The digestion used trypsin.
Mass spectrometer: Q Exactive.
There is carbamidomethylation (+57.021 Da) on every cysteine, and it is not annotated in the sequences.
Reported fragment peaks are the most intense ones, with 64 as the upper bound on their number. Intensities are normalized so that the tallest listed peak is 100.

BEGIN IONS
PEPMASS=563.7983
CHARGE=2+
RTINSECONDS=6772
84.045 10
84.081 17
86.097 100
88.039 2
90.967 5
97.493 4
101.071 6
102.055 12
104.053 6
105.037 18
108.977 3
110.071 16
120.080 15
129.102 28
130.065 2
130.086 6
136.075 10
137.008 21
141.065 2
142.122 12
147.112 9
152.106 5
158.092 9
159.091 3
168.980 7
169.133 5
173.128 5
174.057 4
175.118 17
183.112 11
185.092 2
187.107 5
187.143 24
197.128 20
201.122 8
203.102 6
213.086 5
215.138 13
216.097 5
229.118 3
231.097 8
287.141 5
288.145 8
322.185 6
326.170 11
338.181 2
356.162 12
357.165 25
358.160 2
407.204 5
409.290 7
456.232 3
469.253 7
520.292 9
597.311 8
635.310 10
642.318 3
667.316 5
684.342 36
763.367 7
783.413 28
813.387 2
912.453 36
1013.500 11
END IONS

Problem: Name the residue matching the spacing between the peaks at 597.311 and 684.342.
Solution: A residue mass of 87.032, that of serine (S), matches the observed gap of 87.031.

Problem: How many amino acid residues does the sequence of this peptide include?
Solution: Residues: 9.

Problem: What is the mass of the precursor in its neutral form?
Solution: 1125.582 Da, the result of (m/z minus 1.00728) times 2.

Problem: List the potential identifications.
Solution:
1. LTEVSQFFR (prob. 99%)

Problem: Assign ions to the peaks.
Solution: 84.045 -> immonium E-H2O; 86.097 -> immonium L/I; 101.071 -> immonium Q; 102.055 -> immonium E; 120.080 -> immonium F; 158.092 -> y1-NH3; 175.118 -> y1; 187.107 -> internal VS; 187.143 -> a2; 197.128 -> b2-H2O; 201.122 -> internal EV-CO; 203.102 -> internal TE-CO; 213.086 -> internal TE-H2O; 215.138 -> b2; 216.097 -> internal SQ; 229.118 -> internal EV; 231.097 -> internal TE; 322.185 -> y2; 326.170 -> b3-H2O; 469.253 -> y3; 597.311 -> y4; 667.316 -> y5-NH3; 684.342 -> y5; 783.413 -> y6; 912.453 -> y7; 1013.500 -> y8

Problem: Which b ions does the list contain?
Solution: b2.

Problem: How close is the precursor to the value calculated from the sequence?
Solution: Taking 563.7982 as the calculated m/z, the error equals +0.2 ppm.